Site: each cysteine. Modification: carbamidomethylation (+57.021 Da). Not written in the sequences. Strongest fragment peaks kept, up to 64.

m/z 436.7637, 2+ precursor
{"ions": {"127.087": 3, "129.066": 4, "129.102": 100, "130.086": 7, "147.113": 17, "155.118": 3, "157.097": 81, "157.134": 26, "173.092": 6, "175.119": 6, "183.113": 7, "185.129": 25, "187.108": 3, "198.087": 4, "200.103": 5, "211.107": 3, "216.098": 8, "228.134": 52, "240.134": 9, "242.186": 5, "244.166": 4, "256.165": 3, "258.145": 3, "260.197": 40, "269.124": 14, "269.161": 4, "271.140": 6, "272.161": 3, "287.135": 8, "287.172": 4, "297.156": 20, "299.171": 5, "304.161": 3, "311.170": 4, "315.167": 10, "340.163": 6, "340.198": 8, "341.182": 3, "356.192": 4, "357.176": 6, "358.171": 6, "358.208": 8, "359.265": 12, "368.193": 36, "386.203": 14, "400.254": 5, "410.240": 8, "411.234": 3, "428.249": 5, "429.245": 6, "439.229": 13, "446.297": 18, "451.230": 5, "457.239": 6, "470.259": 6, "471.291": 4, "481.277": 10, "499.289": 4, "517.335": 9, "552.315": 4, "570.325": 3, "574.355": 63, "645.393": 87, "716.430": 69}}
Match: (carb)-LAAGASVLK 0.99
Molecular formula: C38H69N11O12; Calculated monoisotopic mass: 871.5127 Da; Mass error: +0.1 ppm; Intensity explained: 68%; Precursor neutral mass: 871.513 Da; Residues the ladder does not order: none
Marked peaks:
| m/z | ion |
|---|---|
| 129.102 | a1 |
| 645.393 | y7 |
| 157.097 | b1 |
| 716.430 | y8 |
| 574.355 | y6 |
| 228.134 | b2 |
| 260.197 | y2 |
| 446.297 | y4 |
| 147.113 | y1 |
| 359.265 | y3 |
| 315.167 | GASV internal |
| 240.134 | ASV-H2O internal |
| 517.335 | y5 |
| 216.098 | GAS internal |
| 287.135 | AGAS internal |
| 130.086 | y1-NH3 |
| 271.140 | AAGA internal |
| 200.103 | AAG internal |
| 242.186 | y2-H2O |
| 299.171 | b3 |
| 428.249 | p-NH3^2 |
| 129.066 | AG internal |
| 356.192 | b4 |
| 198.087 | GAS-H2O internal |
| 187.108 | SV internal |
| 258.145 | ASV internal |

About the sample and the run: Sample from Homo sapiens. A draft map of the human proteome built by deep proteomic profiling of 30 histologically normal human samples: 17 adult tissues, 7 fetal tissues and 6 purified primary blood cell types. Each sample was fractionated at protein level (SDS-PAGE gel) or peptide level (basic reversed-phase), and each fraction was analysed by high-resolution LC-MS/MS on two Orbitrap instruments. Conditions of this sample: clinical group: histologically normal; time: adult; material: CD4+ T cells; extract: basic reversed-phase peptide fractionation; method: basic reversed-phase fractionation, LTQ Orbitrap Elite; fraction: 09. Peptides were produced with trypsin as the protease. Acquired with HCD fragmentation.